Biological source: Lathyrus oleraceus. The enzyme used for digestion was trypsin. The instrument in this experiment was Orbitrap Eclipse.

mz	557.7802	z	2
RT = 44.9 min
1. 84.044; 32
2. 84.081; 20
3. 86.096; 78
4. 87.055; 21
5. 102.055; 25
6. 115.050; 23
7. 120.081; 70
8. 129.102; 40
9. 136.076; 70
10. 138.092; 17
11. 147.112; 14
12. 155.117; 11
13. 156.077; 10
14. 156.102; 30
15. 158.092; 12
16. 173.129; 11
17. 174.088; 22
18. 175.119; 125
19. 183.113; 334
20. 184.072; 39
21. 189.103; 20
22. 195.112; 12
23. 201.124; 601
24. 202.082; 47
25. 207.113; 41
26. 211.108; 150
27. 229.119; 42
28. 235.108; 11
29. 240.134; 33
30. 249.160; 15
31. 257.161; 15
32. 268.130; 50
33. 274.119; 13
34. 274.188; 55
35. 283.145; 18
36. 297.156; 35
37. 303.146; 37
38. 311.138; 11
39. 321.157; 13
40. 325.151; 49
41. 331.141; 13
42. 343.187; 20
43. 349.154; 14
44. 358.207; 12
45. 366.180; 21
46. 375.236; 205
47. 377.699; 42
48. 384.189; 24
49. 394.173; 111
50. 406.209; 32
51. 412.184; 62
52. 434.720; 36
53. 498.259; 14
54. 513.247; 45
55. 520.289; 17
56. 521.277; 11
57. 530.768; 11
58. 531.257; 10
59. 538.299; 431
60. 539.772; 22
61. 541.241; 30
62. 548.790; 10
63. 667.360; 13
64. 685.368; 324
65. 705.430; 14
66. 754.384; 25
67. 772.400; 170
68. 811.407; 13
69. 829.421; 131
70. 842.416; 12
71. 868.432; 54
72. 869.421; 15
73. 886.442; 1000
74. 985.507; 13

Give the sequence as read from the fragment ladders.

Precursor neutral mass is 1113.546 Da (m/z 557.7802, charge state 2+).

y ladder from the C-terminus, baseline water + proton = 19.018:
y1 175.119: +156.101 = R
y2 274.188: +99.069 = V
y3 375.236: +101.048 = T
y4 538.299: +163.063 = Y
y5 685.368: +147.069 = F
y6 772.400: +87.032 = S
y7 829.421: +57.021 = G
y8 886.442: +57.021 = G
y9 985.507: +99.065 = V
What is left from the last y ion to MH+: 129.05 = E

The match is EVGGSFYTVR (calculated mass 1113.545 Da).

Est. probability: 0.99
Peaks accounted for: 84.044 (immonium E-H2O); 87.055 (internal GG-CO); 102.055 (a1); 115.050 (internal GG); 120.081 (immonium F); 136.076 (immonium Y); 158.092 (y1-NH3); 175.119 (y1); 184.072 (internal GGS-H2O); 201.124 (a2); 202.082 (internal GGS); 207.113 (internal SF-CO); 211.108 (b2-H2O); 229.119 (b2); 235.108 (internal SF); 257.161 (y2-NH3); 268.130 (b3-H2O); 274.188 (y2); 283.145 (internal FY-CO); 311.138 (internal FY); 325.151 (b4-H2O); 343.187 (y5++); 349.154 (internal GGSF); 358.207 (y3-NH3); 375.236 (y3); 377.699 (y6-H2O++); 406.209 (y7-H2O++); 412.184 (b5-H2O); 434.720 (y8-H2O++); 520.289 (y4-H2O); 521.277 (y4-NH3); 538.299 (y4); 667.360 (y5-H2O); 685.368 (y5); 754.384 (y6-H2O); 772.400 (y6); 811.407 (y7-H2O); 829.421 (y7); 868.432 (y8-H2O); 869.421 (y8-NH3); 886.442 (y8); 985.507 (y9)